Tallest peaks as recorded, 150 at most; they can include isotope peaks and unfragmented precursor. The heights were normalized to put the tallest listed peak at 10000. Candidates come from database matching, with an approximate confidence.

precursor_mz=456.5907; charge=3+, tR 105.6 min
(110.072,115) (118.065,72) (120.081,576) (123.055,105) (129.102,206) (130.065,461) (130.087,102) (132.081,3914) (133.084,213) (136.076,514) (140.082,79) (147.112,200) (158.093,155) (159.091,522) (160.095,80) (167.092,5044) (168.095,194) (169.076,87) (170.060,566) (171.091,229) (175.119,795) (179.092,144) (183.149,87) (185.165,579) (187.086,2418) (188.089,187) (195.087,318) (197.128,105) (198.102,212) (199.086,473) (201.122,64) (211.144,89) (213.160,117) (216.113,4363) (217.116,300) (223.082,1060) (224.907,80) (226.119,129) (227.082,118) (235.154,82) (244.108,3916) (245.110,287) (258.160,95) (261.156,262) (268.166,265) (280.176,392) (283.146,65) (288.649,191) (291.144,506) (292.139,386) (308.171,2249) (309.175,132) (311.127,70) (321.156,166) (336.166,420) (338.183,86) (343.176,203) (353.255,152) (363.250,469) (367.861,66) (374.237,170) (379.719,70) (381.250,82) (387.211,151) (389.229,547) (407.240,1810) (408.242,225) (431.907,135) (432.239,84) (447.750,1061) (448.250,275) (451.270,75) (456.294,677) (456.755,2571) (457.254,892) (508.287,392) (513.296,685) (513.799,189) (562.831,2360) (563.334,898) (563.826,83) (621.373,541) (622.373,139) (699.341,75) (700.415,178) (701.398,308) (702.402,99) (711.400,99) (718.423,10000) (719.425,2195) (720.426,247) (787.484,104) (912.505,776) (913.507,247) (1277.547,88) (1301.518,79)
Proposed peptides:
- GWVIH[+57.0215]PLGLYR (90%)
Modifications: carbamidomethylation on H5
Theoretical neutral mass: 1366.7510 Da
Precursor mass error: -0.5 ppm
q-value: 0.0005
Organism: Mus musculus
Residues whose order the peaks leave open: G1-W2
Labelled peaks: 175.119 y1, 338.183 y2, 451.270 y3, 508.287 y4, 621.373 y5, 718.423 y6, 912.505 y7, 513.296 y8²⁺, 562.831 y9²⁺, 244.108 b2, 343.176 b3, 158.093 y1-NH3, 321.156 y2-NH3, 701.398 y6-NH3, 216.113 a2, 183.149 int PL-CO, 185.165 int VI-CO, 211.144 int PL, 213.160 int VI, 268.166 int PLG, 280.176 int IH[+57.0215]-CO, 292.139 int H[+57.0215]P, 308.171 int IH[+57.0215], 381.250 int PLGL, 407.240 int VIH[+57.0215], 110.072 H immonium, 136.076 Y immonium, 159.091 W immonium, 160.095 W immonium iso1, 217.116 a2 iso1, 245.110 b2 iso1, 309.175 int IH[+57.0215] iso1, 408.242 int VIH[+57.0215] iso1, 513.799 y8²⁺ iso1, 563.334 y9²⁺ iso1, 622.373 y5 iso1, 702.402 y6-NH3 iso1, 719.425 y6 iso1, 720.426 y6 iso2, 913.507 y7 iso1

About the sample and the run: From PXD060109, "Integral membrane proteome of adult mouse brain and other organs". Sample organism: Mus musculus. The sample: genotype: wild type; material: lung; extract: integral membrane fraction (carbonate-extracted); time: adult. The peptides come from proteins digested with trypsin.